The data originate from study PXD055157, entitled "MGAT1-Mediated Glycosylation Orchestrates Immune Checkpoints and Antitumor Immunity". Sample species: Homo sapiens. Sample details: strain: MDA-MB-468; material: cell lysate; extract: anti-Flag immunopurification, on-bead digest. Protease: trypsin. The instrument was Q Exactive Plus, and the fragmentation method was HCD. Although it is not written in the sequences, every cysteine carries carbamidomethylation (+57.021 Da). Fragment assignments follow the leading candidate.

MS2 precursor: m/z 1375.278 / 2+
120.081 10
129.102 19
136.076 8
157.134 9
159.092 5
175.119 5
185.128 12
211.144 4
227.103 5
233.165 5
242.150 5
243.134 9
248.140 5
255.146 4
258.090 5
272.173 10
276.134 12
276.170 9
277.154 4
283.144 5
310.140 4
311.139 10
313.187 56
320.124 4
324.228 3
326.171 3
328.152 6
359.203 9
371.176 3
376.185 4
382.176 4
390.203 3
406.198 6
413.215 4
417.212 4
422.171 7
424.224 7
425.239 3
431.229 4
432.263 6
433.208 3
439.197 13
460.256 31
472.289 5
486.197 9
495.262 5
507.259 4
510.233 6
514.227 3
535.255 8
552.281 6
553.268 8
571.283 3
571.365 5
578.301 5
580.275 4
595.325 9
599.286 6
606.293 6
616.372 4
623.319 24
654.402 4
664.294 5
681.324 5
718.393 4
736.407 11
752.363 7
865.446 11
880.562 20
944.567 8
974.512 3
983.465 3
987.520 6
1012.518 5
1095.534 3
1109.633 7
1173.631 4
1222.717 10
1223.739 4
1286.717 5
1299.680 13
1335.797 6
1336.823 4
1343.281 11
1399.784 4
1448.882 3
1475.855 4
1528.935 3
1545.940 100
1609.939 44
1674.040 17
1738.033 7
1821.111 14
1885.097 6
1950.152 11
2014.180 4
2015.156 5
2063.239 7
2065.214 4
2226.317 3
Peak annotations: y1 +R = 175.12, y2 +P = 272.17, y3 +S = 359.20, y4 +L = 472.29, y6 +M[+15.9949]V = 718.39, y8 +LL = 944.57, y10 +ND = 1173.63, y11 +L = 1286.72, y14 +PLL = 1609.94, y15 +K = 1738.03, y16 +F = 1885.10, b2 +AI = 185.13, b3 +Q = 313.19, b4 +F = 460.26, b5 +Y = 623.32, b6 +L = 736.41, b7 +E = 865.45, b8 +F = 1012.52, y2-NH3 = 255.15, y8-CH4SO = 880.56, y10-CH4SO = 1109.63, y11-CH4SO = 1222.72, y12-CH4SO = 1335.80, y13-CH4SO = 1448.88, y14-CH4SO = 1545.94, y15-CH4SO = 1674.04, y16-CH4SO = 1821.11, y17-CH4SO = 1950.15, y18-CH4SO = 2063.24, b5-NH3 = 606.29, a2 = 157.13, a4 = 432.26, a5 = 595.33, prec-CH4SO^2 = 1343.28, int(PLL) = 324.23, int(LEF) = 390.20, int(YLE) = 406.20, int(FYL) = 424.22, int(QFY) = 439.20, int(IQFY) = 552.28, int(FYLE) = 553.27, immonium F = 120.08, immonium Y = 136.08
Best hit: AIQFYLEFKPLLLNDLLM[+15.9949]VLSPR
Match probability: 99%
Calculated monoisotopic mass: 2748.5288 Da; Cleavages seen: 16 of 22; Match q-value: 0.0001; From protein: Clathrin heavy chain 1 (CLTC, Q00610); Species: Homo sapiens; Residues the ladder does not order: A1-I2, P10-L12, N14-D15, M18-V19